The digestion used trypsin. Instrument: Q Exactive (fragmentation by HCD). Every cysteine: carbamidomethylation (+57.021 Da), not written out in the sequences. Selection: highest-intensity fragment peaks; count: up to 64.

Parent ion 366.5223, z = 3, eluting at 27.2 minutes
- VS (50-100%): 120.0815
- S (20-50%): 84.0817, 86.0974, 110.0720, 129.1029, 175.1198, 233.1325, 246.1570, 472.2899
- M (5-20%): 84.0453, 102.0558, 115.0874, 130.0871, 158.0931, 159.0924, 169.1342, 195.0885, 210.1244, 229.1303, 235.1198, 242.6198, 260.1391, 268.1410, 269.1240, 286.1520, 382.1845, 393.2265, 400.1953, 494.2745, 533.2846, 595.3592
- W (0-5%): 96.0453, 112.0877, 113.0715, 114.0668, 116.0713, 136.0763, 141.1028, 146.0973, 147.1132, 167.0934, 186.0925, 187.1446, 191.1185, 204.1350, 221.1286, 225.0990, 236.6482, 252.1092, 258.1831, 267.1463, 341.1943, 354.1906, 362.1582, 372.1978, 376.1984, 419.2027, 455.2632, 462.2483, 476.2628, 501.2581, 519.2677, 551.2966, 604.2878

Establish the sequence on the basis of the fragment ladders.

The precursor is at m/z 366.5223, its charge is 3+, and its neutral mass is 1096.545 Da.

For the y series, read from the C-terminus and start from water plus a proton (19.018):
y1 175.1198: +156.1020 = R
y2 246.1570: +71.0372 = A
y3 393.2265: +147.0695 = F
y4 494.2745: +101.0480 = T
y5 551.2966: +57.0221 = G
Spacing between the final y ion and MH+: 546.26 = a gap, left open

Beginning at a proton (1.007), read the b ions from the N-terminus:
b2 286.1520: +285.1447 = a mass that would fit E + R, or V + W
b3 400.1953: +114.0433 = N
b5 604.2878: +204.0925 = a mass that would fit F + G

Across the two ladders, b 400.1953 to the complement of y 551.2966: 147.07 = F

Partial sequence: (285.1447 Da)NFGTFAR.

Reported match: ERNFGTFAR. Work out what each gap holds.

Gap 285.1447 -> ER (285.144)
Whole peptide: calculated 1096.541 Da, measured 1096.545.

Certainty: high
What each peak is: y1 at 175.1198; y2 at 246.1570; y3 at 393.2265; y4 at 494.2745; y5 at 551.2966; b2 at 286.1520; b3 at 400.1953; b5 at 604.2878; y1-17 at 158.0931; y2-17 at 229.1303; y3-17 at 376.1984; y4-18 at 476.2628; y5-18 at 533.2846; y5-18^2+ at 267.1463; b2-18 at 268.1410; b2-17 at 269.1240; b3-18 at 382.1845; a1 at 102.0558; a3 at 372.1978; immonium E-18 at 84.0453; immonium R-17 at 112.0877; immonium F at 120.0815